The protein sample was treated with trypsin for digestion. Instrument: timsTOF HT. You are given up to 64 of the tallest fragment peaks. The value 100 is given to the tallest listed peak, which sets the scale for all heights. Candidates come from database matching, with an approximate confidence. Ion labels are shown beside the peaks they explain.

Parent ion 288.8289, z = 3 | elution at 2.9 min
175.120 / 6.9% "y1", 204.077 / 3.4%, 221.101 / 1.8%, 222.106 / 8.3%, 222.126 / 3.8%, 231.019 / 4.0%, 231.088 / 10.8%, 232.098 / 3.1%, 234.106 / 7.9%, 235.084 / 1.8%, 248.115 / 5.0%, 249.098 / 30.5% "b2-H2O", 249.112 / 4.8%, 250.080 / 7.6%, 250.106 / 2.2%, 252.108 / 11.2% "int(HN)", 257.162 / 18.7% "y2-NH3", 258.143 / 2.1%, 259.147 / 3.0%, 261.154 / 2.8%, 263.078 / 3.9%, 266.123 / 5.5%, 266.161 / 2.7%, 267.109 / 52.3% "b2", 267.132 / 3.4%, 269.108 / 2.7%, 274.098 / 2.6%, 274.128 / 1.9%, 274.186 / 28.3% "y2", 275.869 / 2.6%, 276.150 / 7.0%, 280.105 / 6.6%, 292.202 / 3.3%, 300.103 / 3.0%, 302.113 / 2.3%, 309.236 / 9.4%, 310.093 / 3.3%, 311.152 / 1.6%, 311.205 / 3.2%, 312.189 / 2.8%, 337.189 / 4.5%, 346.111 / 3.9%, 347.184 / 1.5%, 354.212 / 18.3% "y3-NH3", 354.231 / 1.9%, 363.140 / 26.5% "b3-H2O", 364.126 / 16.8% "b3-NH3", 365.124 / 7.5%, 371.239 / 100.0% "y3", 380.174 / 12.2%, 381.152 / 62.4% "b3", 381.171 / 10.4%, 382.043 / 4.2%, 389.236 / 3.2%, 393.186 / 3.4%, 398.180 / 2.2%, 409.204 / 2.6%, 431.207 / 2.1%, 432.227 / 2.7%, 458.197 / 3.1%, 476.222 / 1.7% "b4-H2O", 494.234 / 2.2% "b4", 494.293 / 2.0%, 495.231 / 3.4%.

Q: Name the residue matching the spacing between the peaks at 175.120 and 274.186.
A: The residue matching the gap of 99.066 is valine (V), residue mass 99.068.

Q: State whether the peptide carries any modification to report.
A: The answer is no.

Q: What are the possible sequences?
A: EHNIPVR
Est. probability: 98%
Also possible: none close